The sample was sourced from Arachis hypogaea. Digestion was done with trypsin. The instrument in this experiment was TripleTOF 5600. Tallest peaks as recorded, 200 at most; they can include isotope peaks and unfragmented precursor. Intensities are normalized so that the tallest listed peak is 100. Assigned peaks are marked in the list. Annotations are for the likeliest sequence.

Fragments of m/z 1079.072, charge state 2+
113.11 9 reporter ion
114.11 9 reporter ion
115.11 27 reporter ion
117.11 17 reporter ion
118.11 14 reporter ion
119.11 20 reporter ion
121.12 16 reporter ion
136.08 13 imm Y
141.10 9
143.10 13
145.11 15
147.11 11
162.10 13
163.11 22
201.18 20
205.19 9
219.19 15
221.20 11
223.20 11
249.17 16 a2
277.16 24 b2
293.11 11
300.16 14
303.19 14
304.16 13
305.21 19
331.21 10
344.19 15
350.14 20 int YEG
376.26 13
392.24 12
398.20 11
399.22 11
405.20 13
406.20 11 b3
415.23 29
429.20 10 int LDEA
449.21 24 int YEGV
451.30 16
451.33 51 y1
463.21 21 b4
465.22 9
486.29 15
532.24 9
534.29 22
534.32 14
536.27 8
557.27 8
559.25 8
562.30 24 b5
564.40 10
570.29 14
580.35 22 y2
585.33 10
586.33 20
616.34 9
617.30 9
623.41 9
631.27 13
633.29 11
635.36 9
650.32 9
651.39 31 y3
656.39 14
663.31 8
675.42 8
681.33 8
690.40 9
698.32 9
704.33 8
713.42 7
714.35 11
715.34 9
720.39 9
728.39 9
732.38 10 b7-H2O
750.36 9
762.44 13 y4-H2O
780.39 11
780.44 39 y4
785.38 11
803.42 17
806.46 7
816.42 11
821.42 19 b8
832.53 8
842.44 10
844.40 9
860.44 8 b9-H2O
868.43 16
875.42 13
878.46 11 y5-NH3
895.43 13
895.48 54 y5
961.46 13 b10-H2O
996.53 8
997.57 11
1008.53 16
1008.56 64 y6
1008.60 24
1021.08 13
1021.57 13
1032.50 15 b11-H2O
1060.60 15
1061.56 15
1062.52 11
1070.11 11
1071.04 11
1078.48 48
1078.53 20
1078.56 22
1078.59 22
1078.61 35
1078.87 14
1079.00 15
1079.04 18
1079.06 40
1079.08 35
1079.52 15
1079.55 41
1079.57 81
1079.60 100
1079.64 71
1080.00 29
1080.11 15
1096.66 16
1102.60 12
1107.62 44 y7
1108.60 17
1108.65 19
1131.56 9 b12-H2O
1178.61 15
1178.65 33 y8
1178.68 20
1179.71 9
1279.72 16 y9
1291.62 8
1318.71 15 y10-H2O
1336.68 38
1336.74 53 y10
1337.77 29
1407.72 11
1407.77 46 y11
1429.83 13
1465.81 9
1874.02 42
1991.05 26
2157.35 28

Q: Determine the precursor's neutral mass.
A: 2156.129 Da; that is (m/z − 1.00728) times 2.

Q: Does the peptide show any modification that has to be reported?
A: Yes, report an iTRAQ 8-plex tag on K18.

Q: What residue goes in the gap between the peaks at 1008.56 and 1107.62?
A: The match is valine (V): gap 99.06, residue mass 99.07.

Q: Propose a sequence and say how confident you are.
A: LYEGVSTAGTAVLDEAEK[+304.2054] 0.99

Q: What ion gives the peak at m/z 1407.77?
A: m/z 1407.77 is labelled y11, which refers to the last 11 residues (AGTAVLDEAEK), charge 1+.

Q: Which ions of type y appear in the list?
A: y1, y2, y3, y4, y5, y6, y7, y8, y9, y10 and y11.

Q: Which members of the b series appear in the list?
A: b2, b3, b4, b5 and b8.

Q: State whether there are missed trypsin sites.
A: Missed cleavages: none.